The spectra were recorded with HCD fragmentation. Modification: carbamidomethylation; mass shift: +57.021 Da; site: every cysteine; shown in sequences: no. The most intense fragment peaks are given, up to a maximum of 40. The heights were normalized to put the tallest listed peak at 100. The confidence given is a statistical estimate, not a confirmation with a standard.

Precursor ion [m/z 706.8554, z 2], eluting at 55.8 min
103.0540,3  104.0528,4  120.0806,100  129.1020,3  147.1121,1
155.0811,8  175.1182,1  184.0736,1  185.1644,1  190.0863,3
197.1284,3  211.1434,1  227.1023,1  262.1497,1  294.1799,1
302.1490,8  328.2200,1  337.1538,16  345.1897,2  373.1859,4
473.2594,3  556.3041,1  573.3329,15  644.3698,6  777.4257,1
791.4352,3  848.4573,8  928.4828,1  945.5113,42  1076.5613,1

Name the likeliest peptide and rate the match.
[Acetyl]-FFMPGFAPLTSR
Assignment confidence: 0.99
Alternatives: none

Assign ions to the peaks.
| m/z | ion |
|---|---|
| 120.0806 | imm F |
| 945.5113 | y9 |
| 337.1538 | b2 |
| 573.3329 | y5 |
| 848.4573 | y8 |
| 155.0811 | int PG |
| 302.1490 | int PGF |
| 644.3698 | y6 |
| 373.1859 | int PGFA |
| 104.0528 | imm M |
| 473.2594 | y9++ |
| 791.4352 | y7 |
| 190.0863 | b1 |
| 345.1897 | y3-H2O |
| 556.3041 | y5-NH3 |
| 262.1497 | y2 |
| 175.1182 | y1 |
| 928.4828 | y9-NH3 |
| 211.1434 | int PL |

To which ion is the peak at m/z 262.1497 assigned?
Assignment for m/z 262.1497: y2, i.e. the last 2 residues (SR), charge 1+.

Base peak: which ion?
The ion imm F gives the peak at m/z 120.0806; it corresponds to the immonium ion of phenylalanine.

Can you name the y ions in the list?
y1, y2, y5, y6, y7, y8 and y9.

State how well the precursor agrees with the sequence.
Calculated m/z: 706.8552; error: +0.3 ppm.